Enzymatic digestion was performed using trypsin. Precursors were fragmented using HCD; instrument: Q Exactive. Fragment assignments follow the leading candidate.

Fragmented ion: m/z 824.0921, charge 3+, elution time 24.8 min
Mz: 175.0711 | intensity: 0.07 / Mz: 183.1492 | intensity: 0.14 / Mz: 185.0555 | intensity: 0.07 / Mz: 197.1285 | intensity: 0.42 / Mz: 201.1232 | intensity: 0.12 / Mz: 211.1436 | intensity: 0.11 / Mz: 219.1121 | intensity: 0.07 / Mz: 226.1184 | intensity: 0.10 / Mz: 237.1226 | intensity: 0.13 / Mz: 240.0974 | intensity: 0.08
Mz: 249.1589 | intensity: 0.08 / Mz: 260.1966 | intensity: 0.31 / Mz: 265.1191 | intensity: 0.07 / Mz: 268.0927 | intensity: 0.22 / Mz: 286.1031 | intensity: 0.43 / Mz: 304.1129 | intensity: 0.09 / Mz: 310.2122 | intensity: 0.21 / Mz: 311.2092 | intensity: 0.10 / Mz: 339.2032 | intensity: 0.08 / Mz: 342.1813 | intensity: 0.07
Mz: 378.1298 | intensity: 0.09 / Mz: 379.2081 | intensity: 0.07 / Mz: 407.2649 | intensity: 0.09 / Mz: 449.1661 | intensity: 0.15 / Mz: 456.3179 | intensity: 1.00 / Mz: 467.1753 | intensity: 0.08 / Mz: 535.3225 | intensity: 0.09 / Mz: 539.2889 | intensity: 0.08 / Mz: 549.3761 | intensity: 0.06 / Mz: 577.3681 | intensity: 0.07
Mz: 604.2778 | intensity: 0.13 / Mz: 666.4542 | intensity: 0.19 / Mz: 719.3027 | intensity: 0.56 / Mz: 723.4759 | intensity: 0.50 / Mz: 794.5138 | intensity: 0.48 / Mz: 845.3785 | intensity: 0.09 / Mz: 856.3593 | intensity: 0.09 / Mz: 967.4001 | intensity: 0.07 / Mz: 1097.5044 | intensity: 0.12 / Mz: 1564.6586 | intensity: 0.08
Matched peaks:
y2: 260.1966
y4: 456.3179
y6: 666.4542
y7: 723.4759
y8: 794.5138
b3: 304.1129
b4: 467.1753
b7: 845.3785
b2-H2O: 185.0555
b3-H2O: 286.1031
b4-H2O: 449.1661
a2: 175.0711
int PL-CO: 183.1492
int PV: 197.1285
int PL: 211.1436
int AGP: 226.1184
int TY-CO: 237.1226
int TY: 265.1191
int LPV: 310.2122
int IAGP: 339.2032
int PPF: 342.1813
int FDD: 378.1298
int IQH: 379.2081
int PLPV: 407.2649
int PPFFD: 604.2778
int PPFFDD: 719.3027
Sequence: DSTYIQHPPFFDDIAGPLPVIK
Confidence: 0.90
PTMs: none | Formula: C117H172N26O33 | Calculated mass: 2469.2580 Da | Mass error: -1.4 ppm | Explained intensity: 81% | Cleavages seen: 8 of 21 | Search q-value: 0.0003 | Observed mass: 2469.254 Da | Order taken from the database: D1-T3, I5-H7, P8-I14, P17-L18, P19-V20, I21-K22